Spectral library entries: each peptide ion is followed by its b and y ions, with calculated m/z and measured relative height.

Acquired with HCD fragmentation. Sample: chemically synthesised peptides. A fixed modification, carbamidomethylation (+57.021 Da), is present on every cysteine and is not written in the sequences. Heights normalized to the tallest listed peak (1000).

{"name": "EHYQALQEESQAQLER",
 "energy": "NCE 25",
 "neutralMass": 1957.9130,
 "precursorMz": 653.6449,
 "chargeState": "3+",
 "mzs": [616.341, 831.432, 742.352, 629.268, 545.304, 870.410, 960.474, 417.246, 744.400, 1089.517, 500.230, 175.119, 999.453, 304.162, 435.709, 1128.496, 371.680, 564.751, 416.220, 558.231, 267.109, 430.172, 608.267, 672.297, 707.815, 315.138, 609.291, 1217.576, 771.845, 545.262, 1215.528, 828.387, 915.442],
 "intensities": [1000, 890, 680, 650, 560, 410, 370, 360, 330, 320, 310, 300, 290, 240, 200, 180, 160, 160, 130, 130, 110, 90, 80, 80, 80, 60, 60, 60, 50, 40, 40, 30, 30],
 "annotation": ["y5", "y7", "b6", "b5", "y4", "b7", "y8", "y3", "y6", "y9", "b8^2+", "y1", "b8", "y2", "b7^2+", "b9", "b6^2+", "b9^2+", "y7^2+", "b4", "b2", "b3", "b10^2+", "b11^2+", "b12^2+", "b5^2+", "y10^2+", "y10", "b13^2+", "y9^2+", "b10", "b14^2+", "y15^2+"]}

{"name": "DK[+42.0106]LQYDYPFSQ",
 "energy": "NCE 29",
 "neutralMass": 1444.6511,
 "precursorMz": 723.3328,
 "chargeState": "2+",
 "mzs": [234.108, 478.230, 286.140, 147.076, 399.224, 968.436, 641.293, 805.373, 527.282, 690.346, 381.177],
 "intensities": [1000, 810, 650, 480, 380, 220, 160, 160, 130, 110, 40],
 "annotation": ["y2", "y4", "b2", "y1", "b3", "b7", "y5", "b6", "b4", "b5", "y3"]}

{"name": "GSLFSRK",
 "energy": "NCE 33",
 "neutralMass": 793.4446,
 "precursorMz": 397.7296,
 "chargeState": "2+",
 "mzs": [537.314, 390.246, 650.398, 145.061, 269.161, 325.703, 369.219, 147.113, 303.214],
 "intensities": [1000, 370, 250, 80, 80, 70, 50, 40, 30],
 "annotation": ["y4", "y3", "y5", "b2", "y4^2+", "y5^2+", "y6^2+", "y1", "y2"]}

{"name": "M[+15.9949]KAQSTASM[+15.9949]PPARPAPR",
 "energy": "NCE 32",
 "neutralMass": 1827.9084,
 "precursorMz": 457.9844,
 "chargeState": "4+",
 "mzs": [431.256, 548.290, 583.809, 504.774, 634.332, 382.730, 677.848, 287.840, 475.233, 276.138, 347.175, 562.265, 175.119, 440.262, 238.120, 336.852, 561.298, 663.313, 365.862, 734.350],
 "intensities": [1000, 660, 630, 160, 130, 100, 70, 60, 60, 40, 40, 40, 30, 30, 20, 20, 20, 20, 10, 10],
 "annotation": ["y8^2+", "y10^2+", "y11^2+", "y9^2+", "y12^2+", "y7^2+", "y13^2+", "y8^3+", "b4", "b2", "b3", "b5", "y1", "y4", "b4^2+", "y9^3+", "y16^3+", "b6", "y10^3+", "b7"]}

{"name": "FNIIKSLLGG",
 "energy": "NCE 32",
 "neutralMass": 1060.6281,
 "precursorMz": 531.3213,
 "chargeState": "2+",
 "mzs": [262.119, 687.440, 133.061, 574.356, 800.524, 375.203, 816.498, 246.145, 914.567, 488.287, 703.414, 929.582, 446.261, 616.382],
 "intensities": [1000, 500, 370, 330, 290, 240, 110, 100, 80, 60, 60, 40, 30, 10],
 "annotation": ["b2", "y7", "y2", "y6", "y8", "b3", "b7", "y3", "y9", "b4", "b6", "b8", "y5", "b5"]}

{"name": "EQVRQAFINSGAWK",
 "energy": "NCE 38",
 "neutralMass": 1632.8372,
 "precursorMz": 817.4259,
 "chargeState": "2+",
 "mzs": [333.192, 859.442, 1301.660, 147.113, 972.526, 1230.623, 1086.569, 712.374, 461.251, 548.283, 513.278, 404.229, 662.326, 258.108, 430.225, 641.337, 1173.601, 1487.739, 775.410, 744.373, 486.767, 543.788, 587.304, 651.333, 922.478, 1277.675, 1376.743, 1504.802],
 "intensities": [1000, 765, 765, 667, 529, 392, 294, 255, 216, 196, 177, 157, 157, 137, 137, 118, 118, 118, 98, 78, 59, 59, 59, 39, 39, 39, 39, 39],
 "annotation": ["y2", "b7", "b12", "y1", "b8", "b11", "b9", "b6", "y4", "y5", "b4", "y3", "y6", "b2", "b7^2+", "b5", "b10", "b13", "y7", "b13^2+", "b8^2+", "b9^2+", "b10^2+", "b12^2+", "y8", "y11", "y12", "y13"]}

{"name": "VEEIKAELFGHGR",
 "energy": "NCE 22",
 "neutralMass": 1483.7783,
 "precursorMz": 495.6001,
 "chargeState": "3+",
 "mzs": [426.221, 573.289, 799.420, 287.148, 343.690, 912.504, 686.373, 670.377, 369.199, 599.340, 213.614, 400.213, 232.140, 408.212, 443.730, 456.755, 815.416, 185.103, 886.453, 335.692, 530.290, 627.330, 471.245, 229.118, 358.161, 175.119, 1059.572, 1116.594, 558.800],
 "intensities": [1000, 950, 630, 460, 340, 340, 220, 200, 180, 150, 130, 120, 110, 100, 100, 100, 90, 80, 70, 60, 50, 50, 40, 30, 30, 20, 20, 20, 10],
 "annotation": ["y4", "y5", "b7", "y5^2+", "y6^2+", "b8", "y6", "b6", "y3", "b5", "y4^2+", "b7^2+", "y2", "y7^2+", "y8^2+", "b8^2+", "y7", "y3^2+", "y8", "b6^2+", "b9^2+", "b11^2+", "b4", "b2", "b3", "y1", "b9", "b10", "b10^2+"]}

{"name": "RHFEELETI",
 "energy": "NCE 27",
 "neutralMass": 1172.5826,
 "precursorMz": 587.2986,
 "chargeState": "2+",
 "mzs": [941.448, 233.150, 699.321, 812.405, 471.227, 521.751, 406.706, 132.102, 350.164, 1042.495, 570.278, 294.167, 441.236, 362.192, 285.643],
 "intensities": [1000, 660, 490, 470, 450, 310, 260, 200, 200, 190, 120, 70, 70, 30, 10],
 "annotation": ["b7", "y2", "b5", "b6", "b7^2+", "b8^2+", "b6^2+", "y1", "b5^2+", "b8", "b4", "b2", "b3", "y3", "b4^2+"]}

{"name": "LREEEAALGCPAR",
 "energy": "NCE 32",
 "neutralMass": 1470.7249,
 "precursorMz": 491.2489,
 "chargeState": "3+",
 "mzs": [560.261, 799.394, 343.209, 728.357, 673.345, 503.239, 657.320, 175.119, 744.382, 252.123, 364.682, 528.278, 337.176, 172.108, 399.235, 400.201, 912.479, 969.500, 246.156, 270.192, 329.164, 815.419],
 "intensities": [1000, 530, 380, 300, 250, 200, 180, 100, 70, 50, 50, 50, 40, 30, 30, 30, 30, 30, 20, 20, 20, 10],
 "annotation": ["y5", "b7", "y3", "b6", "y6", "y4", "b5", "y1", "y7", "y4^2+", "b6^2+", "b4", "y6^2+", "y3^2+", "b3", "b7^2+", "b8", "b9", "y2", "b2", "b5^2+", "y8"]}

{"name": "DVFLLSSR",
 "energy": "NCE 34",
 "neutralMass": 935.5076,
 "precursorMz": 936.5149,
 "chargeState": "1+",
 "mzs": [362.171, 821.488, 475.255, 175.119, 215.103, 588.339, 349.183, 262.151, 462.267, 575.351, 722.420, 675.371],
 "intensities": [1000, 660, 520, 280, 200, 120, 90, 70, 60, 50, 50, 40],
 "annotation": ["b3", "y7", "b4", "y1", "b2", "b5", "y3", "y2", "y4", "y5", "y6", "b6"]}

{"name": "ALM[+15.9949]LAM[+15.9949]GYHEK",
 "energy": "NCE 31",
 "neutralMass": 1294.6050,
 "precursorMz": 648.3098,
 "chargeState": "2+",
 "mzs": [851.372, 332.164, 964.456, 556.249, 780.334, 185.128, 1111.491, 633.299, 413.214, 147.113, 612.791, 445.248, 276.155, 516.285, 1020.464],
 "intensities": [1000, 880, 810, 610, 420, 380, 370, 350, 300, 260, 170, 150, 140, 90, 90],
 "annotation": ["y7", "b3", "y8", "y9^2+", "y6", "b2", "y9", "y5", "y3", "y1", "y10^2+", "b4", "y2", "b5", "b9"]}

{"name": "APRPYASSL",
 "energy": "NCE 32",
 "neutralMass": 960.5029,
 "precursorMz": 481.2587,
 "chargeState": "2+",
 "mzs": [219.134, 656.352, 743.383, 132.102, 830.416, 585.314, 325.198, 328.679, 293.161, 372.195, 306.166, 890.473, 793.420, 637.319, 169.097, 415.711, 422.251, 377.203],
 "intensities": [1000, 1000, 940, 880, 670, 590, 320, 120, 80, 80, 70, 60, 50, 30, 20, 20, 20, 10],
 "annotation": ["y2", "b6", "b7", "y1", "b8", "b5", "b3", "b6^2+", "b5^2+", "b7^2+", "y3", "y8", "y7", "y6", "b2", "b8^2+", "b4", "y4"]}